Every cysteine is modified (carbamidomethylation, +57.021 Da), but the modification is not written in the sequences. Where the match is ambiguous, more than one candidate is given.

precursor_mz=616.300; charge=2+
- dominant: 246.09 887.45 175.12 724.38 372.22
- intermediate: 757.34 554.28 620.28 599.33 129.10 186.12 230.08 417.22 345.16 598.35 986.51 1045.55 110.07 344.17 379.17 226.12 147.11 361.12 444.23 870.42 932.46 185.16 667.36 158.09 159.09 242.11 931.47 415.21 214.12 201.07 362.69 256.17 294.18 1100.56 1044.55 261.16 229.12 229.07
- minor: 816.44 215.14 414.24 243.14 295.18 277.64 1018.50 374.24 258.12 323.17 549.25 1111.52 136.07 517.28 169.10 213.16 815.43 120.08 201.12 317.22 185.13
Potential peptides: {"MNVYGLHGGQR": 0.99}
Modifications: none; Monoisotopic mass: 1230.5928 Da; Intensity explained: 47%; Cleavages seen: 8 of 10; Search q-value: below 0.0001; Precursor neutral mass: 1230.585 Da; Stretches of unproven order: G8-Q10
Fragment annotation: b2 246.09, y8 887.45, y1 175.12, y7 724.38, y5 554.28, internal NV-CO 186.12, y4 417.22, b3 345.16, y9 986.51, imm H 110.07, y8(2+) 444.23, y8-NH3 870.42, y6 667.36, y1-NH3 158.09, internal NV 214.12, y7(2+) 362.69, y10 1100.56, b2-NH3 229.07, y5(2+) 277.64, imm Y 136.07

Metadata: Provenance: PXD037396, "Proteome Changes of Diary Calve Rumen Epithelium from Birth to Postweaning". Organism: Bos taurus. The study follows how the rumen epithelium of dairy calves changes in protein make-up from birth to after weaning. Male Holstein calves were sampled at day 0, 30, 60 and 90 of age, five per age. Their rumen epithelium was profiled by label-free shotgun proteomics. The sample: strain: Holstein; material: rumen epithelium. The proteins had been digested by trypsin. Fragment spectra were generated by HCD and measured on Q Exactive HF.